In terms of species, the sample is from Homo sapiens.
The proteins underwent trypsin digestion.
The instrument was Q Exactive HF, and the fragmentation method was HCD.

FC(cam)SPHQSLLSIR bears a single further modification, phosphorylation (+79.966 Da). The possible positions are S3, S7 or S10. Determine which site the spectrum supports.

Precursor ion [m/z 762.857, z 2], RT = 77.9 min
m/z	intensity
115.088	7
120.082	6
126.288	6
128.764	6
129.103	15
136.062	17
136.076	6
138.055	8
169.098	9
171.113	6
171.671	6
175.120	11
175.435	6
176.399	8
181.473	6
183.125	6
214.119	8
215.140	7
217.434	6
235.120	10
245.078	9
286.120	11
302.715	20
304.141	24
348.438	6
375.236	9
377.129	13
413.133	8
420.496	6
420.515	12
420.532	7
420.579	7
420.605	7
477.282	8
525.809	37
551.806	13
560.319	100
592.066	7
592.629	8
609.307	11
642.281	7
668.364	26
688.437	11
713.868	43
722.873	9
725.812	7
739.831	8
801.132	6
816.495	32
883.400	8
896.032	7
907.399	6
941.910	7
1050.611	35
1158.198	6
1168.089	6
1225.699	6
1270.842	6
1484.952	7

The fragment evidence, y9^2 at 525.809, y7 at 816.495 and y9 at 1050.611, agrees with S3 but not with S7. With the modification on S3 there is a fit to y9^2 at 525.809, y7 at 816.495 and y9 at 1050.611; with it on S10 there is not. The site is S3, that is, FC(cam)S(ph)PHQSLLSIR.

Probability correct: 0.99
Assigned peaks: y1 175.120 | y3 375.236 | y6 688.437 | y7 816.495 | y8^2 477.282 | y9 1050.611 | y9^2 525.809 | y10^2 609.307 | y10-98^2 560.319 | b3-98 377.129 | prec-98^2 713.868 | int(PH) 235.120 | Imm-F 120.082